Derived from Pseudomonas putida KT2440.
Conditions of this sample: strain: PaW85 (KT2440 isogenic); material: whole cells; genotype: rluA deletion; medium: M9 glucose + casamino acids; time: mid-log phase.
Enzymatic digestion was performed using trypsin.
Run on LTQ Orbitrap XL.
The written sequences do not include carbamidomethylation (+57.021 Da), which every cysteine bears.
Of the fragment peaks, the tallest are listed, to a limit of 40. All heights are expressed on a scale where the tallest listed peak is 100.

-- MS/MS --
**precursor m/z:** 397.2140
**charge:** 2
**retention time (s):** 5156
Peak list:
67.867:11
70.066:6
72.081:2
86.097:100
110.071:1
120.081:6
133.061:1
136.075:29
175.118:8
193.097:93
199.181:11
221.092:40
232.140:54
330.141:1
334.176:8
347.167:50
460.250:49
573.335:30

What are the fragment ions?
ion	m/z
y1 +R	175.118
y2 +G	232.140
y3 +N(+0.98)	347.167
y4 +L	460.250
y5 +L	573.335
b2 +GY	221.092
b3 +L	334.176
y3-17	330.141
a2	193.097
immonium L/I	86.097
immonium Y	136.075

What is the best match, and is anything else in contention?
1) GYLLN(+0.98)GR, 98%

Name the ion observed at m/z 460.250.
What appears at m/z 460.250 is y4, namely the last 4 residues (LNGR), charge 1+.

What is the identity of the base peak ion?
The ion at m/z 86.097 is immonium L/I, corresponding to the immonium ion of leucine or isoleucine.